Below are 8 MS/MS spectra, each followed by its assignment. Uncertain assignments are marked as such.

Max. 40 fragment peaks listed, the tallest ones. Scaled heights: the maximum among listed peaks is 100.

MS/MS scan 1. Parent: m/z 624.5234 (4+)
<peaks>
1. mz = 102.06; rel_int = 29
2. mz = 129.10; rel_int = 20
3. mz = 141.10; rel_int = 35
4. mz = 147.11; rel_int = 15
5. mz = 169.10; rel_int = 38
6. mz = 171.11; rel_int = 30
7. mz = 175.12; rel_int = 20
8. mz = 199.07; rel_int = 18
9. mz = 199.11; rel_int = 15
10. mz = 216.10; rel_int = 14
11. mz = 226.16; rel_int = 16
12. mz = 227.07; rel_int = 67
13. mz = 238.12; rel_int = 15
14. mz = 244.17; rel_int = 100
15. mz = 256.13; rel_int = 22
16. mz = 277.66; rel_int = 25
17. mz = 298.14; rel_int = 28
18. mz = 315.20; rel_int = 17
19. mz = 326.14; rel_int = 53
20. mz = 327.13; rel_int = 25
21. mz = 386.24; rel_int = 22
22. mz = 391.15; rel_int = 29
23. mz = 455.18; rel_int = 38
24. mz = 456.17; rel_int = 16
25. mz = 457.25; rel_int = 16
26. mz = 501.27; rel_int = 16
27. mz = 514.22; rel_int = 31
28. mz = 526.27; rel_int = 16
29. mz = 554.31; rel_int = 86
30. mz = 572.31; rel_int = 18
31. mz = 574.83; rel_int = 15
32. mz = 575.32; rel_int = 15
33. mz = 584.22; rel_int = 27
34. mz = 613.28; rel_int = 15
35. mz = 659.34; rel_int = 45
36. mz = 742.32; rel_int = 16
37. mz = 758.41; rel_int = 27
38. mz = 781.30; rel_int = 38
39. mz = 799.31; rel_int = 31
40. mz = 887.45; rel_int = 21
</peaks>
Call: [Acetyl]-S[Phospho]DVEENTVPASEEVEVSADAAPK, confident, 99%
Calculated monoisotopic mass: 2494.0636 Da | Mass error: +0.4 ppm | Intensity explained: 64% | Bonds covered: 9 of 22 | Organism: Neurospora crassa | Neutral mass: 2494.064 Da
Labelled peaks: 147.11 y1; 244.17 y2; 315.20 y3; 386.24 y4; 501.27 y5; 572.31 y6; 659.34 y7; 758.41 y8; 887.45 y9; 129.10 y1-H2O; 226.16 y2-H2O; 227.07 b2-H3PO4; 326.14 b3-H3PO4; 455.18 b4-H3PO4; 584.22 b5-H3PO4; 799.31 b7-H3PO4; 141.10 int. PA-CO; 169.10 int. PA; 216.10 int. NT; 238.12 int. PAS-H2O; 256.13 int. PAS; 514.22 int. PASEE; 613.28 int. PASEEV; 102.06 imm. E

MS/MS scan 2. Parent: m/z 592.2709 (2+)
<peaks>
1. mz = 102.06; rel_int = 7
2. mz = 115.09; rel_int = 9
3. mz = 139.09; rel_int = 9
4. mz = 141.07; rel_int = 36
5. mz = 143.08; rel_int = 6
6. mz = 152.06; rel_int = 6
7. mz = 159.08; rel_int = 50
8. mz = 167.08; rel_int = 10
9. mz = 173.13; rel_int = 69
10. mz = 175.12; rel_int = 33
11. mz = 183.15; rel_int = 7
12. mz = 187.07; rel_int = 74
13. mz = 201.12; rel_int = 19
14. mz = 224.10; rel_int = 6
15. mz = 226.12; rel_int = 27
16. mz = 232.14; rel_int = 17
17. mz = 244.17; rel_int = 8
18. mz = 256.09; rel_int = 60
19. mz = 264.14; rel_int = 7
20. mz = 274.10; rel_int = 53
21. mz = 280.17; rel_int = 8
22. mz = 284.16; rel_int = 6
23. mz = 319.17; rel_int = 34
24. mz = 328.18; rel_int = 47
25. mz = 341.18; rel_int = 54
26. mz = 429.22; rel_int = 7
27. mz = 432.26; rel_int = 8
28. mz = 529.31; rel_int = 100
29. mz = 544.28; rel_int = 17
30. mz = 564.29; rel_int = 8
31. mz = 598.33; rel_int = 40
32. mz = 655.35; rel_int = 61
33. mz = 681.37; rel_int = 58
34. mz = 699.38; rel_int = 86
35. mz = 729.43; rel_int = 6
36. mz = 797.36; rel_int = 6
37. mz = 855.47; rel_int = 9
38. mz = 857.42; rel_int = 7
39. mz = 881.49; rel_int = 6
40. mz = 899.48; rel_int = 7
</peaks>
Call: GESITS[Phospho]PISGR, confident, 98%
Calculated monoisotopic mass: 1182.5282 Da | Mass error: -0.8 ppm | Intensity explained: 61% | Bonds covered: 8 of 10 | Organism: Neurospora crassa | Neutral mass: 1182.527 Da
Labelled peaks: 175.12 y1; 232.14 y2; 319.17 y3; 432.26 y4; 529.31 y5; 797.36 y7; 187.07 b2; 274.10 b3; 598.33 y6-H3PO4; 699.38 y7-H3PO4; 899.48 y9-H3PO4; 256.09 b3-H2O; 159.08 a2; 173.13 int. SI-CO; 201.12 int. SI; 102.06 imm. E

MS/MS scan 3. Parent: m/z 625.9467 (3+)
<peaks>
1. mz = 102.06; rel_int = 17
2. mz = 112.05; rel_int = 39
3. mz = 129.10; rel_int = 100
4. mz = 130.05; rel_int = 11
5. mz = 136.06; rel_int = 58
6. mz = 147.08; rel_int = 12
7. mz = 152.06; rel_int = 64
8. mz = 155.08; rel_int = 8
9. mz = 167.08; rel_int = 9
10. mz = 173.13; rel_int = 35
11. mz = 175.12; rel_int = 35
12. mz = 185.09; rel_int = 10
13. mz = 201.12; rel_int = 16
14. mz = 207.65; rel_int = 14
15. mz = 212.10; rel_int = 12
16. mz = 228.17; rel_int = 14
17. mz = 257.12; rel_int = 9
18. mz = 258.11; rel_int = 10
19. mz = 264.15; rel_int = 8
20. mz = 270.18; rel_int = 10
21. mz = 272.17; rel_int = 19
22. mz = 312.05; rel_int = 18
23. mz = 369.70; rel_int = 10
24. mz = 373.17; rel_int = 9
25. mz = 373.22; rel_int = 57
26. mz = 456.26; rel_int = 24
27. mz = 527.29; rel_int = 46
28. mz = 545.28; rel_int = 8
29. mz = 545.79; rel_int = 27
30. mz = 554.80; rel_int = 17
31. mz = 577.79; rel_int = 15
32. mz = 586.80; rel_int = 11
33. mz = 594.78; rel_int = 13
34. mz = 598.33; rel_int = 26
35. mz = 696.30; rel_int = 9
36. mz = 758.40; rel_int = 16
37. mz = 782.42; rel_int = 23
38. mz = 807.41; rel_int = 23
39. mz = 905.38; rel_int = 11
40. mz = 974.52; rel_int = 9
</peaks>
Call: VKLSESGGPS[Phospho]SAAAT[Phospho]PTR, possible, 50%; or VKLSESGGPSS[Phospho]AAAT[Phospho]PTR, possible, 40%
Same sequence; the site is what is uncertain.
Organism: Neurospora crassa | Neutral mass: 1874.818 Da
Labelled peaks (top candidate): 175.12 y1; 373.22 y3; 696.30 y6; 228.17 b2; 758.40 b8; 456.26 y4-H3PO4; 527.29 y5-H3PO4; 264.15 y5-H3PO4^2; 598.33 y6-H3PO4; 212.10 int. GGP; 102.06 imm. E

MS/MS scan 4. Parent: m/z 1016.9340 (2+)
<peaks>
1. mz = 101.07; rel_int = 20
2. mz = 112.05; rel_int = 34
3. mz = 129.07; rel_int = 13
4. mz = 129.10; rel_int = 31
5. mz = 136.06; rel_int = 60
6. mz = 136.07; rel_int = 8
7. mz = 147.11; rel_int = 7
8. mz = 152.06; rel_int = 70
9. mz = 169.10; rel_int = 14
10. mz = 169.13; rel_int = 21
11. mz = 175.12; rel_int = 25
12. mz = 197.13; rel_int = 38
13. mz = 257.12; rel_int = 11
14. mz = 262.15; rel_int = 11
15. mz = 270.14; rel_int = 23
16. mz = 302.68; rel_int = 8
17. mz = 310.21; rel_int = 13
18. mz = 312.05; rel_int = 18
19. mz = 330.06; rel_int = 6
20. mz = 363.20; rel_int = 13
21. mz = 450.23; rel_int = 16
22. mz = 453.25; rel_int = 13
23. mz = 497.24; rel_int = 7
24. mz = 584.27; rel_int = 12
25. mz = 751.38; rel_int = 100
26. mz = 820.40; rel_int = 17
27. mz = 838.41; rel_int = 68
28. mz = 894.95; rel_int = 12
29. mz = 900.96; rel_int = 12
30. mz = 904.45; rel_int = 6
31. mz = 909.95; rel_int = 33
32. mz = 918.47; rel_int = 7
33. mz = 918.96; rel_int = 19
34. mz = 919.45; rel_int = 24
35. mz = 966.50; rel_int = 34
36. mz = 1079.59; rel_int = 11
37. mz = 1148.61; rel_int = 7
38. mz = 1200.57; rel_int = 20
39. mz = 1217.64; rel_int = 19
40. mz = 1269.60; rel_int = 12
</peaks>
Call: SS[Phospho]LTSGSSS[Phospho]IKSPGFSTSR, unlikely, 20%; or S[Phospho]SLTSGSSS[Phospho]IKSPGFSTSR, unlikely, 15%; or SSLT[Phospho]SGSSS[Phospho]IKSPGFSTSR, unlikely, 10%; or SSLTS[Phospho]GSSS[Phospho]IKSPGFSTSR, unlikely, 10%; or something else, possible, 45%
Same sequence; the site is what is uncertain.
Neutral mass: 2031.853 Da
Labelled peaks (top candidate): 175.12 y1; 262.15 y2; 363.20 y3; 450.23 y4; 751.38 y7; 838.41 y8; 966.50 y9; 1079.59 y10; 820.40 y8-H2O; 1148.61 y11-H3PO4; 270.14 b3-H3PO4

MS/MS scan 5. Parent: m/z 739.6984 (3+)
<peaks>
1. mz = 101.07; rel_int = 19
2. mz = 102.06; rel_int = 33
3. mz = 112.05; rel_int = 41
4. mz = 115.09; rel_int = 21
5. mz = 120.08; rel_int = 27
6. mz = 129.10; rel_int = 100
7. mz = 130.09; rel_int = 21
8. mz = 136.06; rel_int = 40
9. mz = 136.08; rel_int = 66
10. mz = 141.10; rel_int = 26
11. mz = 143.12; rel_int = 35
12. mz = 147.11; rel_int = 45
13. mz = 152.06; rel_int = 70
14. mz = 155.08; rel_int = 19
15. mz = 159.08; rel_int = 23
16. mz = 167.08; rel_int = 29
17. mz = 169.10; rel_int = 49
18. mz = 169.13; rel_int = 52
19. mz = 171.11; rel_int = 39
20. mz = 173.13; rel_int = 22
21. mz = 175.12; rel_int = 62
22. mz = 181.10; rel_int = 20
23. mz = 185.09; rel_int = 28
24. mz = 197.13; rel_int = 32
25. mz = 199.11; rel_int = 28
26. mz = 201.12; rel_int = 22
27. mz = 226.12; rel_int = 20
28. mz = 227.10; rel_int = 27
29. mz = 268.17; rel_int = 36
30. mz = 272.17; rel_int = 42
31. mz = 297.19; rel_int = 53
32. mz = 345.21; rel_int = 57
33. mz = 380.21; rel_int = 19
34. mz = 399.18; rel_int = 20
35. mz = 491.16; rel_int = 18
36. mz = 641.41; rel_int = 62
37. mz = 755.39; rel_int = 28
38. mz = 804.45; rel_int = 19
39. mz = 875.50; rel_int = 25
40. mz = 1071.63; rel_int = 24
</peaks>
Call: AVSPS[Phospho]PEPTAEPVAYPAKPTK, possible, 50%; or AVS[Phospho]PSPEPTAEPVAYPAKPTK, unlikely, 25%; or AVSPSPEPT[Phospho]AEPVAYPAKPTK, unlikely, 10%
Same sequence; the site is what is uncertain.
Organism: Neurospora crassa | Neutral mass: 2216.073 Da
Labelled peaks (top candidate): 147.11 y1; 345.21 y3; 641.41 y6; 804.45 y7; 875.50 y8; 1071.63 y10; 171.11 b2; 129.10 y1-H2O; 130.09 y1-NH3; 143.12 a2; 268.17 int. PVA; 297.19 int. PAK; 102.06 imm. E; 136.08 imm. Y

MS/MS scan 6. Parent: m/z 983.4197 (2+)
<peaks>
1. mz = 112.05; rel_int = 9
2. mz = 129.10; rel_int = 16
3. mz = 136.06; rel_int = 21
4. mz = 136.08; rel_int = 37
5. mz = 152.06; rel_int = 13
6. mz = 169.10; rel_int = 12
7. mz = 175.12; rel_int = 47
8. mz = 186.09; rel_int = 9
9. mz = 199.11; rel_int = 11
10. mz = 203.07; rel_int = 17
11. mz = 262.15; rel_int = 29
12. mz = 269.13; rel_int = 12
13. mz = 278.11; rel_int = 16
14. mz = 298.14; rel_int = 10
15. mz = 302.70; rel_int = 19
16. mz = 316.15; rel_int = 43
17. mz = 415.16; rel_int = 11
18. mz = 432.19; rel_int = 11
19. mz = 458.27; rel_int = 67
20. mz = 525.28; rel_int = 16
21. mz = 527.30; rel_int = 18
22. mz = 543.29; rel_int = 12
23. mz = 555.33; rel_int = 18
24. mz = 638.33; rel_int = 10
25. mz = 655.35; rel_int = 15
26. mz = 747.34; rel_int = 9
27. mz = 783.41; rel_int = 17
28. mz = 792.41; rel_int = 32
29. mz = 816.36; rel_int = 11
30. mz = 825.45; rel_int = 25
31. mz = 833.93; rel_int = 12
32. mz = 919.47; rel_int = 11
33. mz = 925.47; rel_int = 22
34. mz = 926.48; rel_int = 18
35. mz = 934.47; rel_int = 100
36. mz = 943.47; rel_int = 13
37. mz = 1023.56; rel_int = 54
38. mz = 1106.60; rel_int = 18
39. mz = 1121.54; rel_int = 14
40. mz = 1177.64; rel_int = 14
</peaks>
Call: SDIYNAT[Phospho]PTGLQS[Phospho]PVSR, confident, 98%
Calculated monoisotopic mass: 1964.8282 Da | Mass error: -1.7 ppm | Intensity explained: 47% | Bonds covered: 6 of 16 | Organism: Neurospora crassa | Neutral mass: 1964.825 Da
Labelled peaks: 175.12 y1; 262.15 y2; 458.27 y4; 1121.54 y10; 203.07 b2; 316.15 b3; 527.30 y5-H3PO4; 655.35 y6-H3PO4; 825.45 y8-H3PO4; 1023.56 y10-H3PO4; 298.14 b3-H2O; 186.09 int. NA; 199.11 int. PT; 278.11 int. YN; 136.08 imm. Y

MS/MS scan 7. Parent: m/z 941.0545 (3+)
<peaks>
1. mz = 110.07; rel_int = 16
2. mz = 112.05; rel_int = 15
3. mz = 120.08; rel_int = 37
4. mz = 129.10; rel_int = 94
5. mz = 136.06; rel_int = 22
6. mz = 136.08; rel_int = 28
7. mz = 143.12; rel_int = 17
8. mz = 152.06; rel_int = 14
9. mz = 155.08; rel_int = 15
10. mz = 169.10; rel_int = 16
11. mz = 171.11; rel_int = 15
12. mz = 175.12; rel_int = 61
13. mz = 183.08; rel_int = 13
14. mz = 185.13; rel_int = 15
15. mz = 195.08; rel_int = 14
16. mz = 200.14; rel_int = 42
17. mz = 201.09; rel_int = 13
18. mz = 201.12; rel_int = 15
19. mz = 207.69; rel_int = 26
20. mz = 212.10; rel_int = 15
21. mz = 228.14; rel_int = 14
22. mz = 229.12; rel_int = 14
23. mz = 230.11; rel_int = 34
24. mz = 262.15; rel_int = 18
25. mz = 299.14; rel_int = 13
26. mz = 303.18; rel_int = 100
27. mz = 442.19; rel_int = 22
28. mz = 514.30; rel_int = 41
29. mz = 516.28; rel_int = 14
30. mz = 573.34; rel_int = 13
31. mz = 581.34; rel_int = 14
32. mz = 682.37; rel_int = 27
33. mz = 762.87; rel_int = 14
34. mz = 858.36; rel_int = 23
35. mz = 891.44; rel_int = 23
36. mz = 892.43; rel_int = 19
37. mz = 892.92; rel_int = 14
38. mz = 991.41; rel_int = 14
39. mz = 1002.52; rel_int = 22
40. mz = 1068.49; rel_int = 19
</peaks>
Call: AQNTGTS[Phospho]TGSFGSGSFAT[Phospho]PGSTSPTLSR, unlikely, 5%; or AQNT[Phospho]GTSTGSFGSGSFAT[Phospho]PGSTSPTLSR, unlikely, 5%; or AQNTGTSTGSFGSGS[Phospho]FAT[Phospho]PGSTSPTLSR, unlikely, 5%; or AQNTGTSTGSFGSGSFAT[Phospho]PGSTS[Phospho]PTLSR, unlikely, 5%; or something else, likely, 80%
Same sequence; the site is what is uncertain.
Neutral mass: 2820.142 Da
Labelled peaks (top candidate): 175.12 y1; 262.15 y2; 573.34 y5; 1002.52 y10; 183.08 b2-NH3; 120.08 imm. F

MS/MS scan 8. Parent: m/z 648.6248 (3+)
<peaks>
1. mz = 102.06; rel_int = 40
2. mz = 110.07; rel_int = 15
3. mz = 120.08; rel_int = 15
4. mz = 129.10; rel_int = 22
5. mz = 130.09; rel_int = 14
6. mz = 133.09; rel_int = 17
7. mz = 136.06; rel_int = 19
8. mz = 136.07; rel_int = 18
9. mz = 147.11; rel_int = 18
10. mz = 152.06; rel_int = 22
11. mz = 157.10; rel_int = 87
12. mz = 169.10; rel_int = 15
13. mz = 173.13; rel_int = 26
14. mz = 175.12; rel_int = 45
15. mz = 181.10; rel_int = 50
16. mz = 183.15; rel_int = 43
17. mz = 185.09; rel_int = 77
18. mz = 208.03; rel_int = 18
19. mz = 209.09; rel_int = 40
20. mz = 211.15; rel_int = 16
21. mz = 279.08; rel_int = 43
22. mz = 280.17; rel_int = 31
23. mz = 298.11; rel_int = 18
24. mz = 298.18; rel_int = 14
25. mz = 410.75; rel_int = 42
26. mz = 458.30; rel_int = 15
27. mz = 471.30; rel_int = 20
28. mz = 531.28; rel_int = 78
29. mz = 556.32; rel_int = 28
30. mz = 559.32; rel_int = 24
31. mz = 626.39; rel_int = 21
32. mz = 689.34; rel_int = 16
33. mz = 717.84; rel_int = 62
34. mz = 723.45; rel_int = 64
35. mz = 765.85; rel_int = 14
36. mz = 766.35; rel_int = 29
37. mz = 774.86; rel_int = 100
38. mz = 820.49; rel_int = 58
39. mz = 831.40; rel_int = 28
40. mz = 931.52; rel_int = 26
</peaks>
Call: SPINGSGGDGGYRS[Phospho]PSLSR, likely, 70%; or SPINGSGGDGGYRSPS[Phospho]LSR, unlikely, 10%; or SPINGSGGDGGYRSPSLS[Phospho]R, unlikely, 5%
Same sequence; the site is what is uncertain.
Organism: Neurospora crassa | Neutral mass: 1942.853 Da
Labelled peaks (top candidate): 175.12 y1; 559.32 y5; 280.17 y5^2; 185.09 b2; 298.18 b3; 531.28 y10-H3PO4^2; 689.34 y14-H3PO4^2; 717.84 y15-H3PO4^2; 774.86 y16-H3PO4^2; 831.40 y17-H3PO4^2; 157.10 a2; 183.15 int. PI-CO; 211.15 int. PI; 136.07 imm. Y

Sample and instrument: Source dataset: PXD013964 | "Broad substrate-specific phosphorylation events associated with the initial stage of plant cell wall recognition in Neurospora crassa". The analysed material came from Neurospora crassa. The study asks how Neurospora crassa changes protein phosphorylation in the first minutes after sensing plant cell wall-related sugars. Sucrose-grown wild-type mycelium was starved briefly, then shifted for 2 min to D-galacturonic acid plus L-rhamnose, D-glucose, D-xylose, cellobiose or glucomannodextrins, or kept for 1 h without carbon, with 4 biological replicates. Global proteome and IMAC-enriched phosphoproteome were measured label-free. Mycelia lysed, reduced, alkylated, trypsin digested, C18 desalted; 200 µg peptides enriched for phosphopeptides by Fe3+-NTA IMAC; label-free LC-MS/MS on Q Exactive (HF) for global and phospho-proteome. enzyme=trypsin.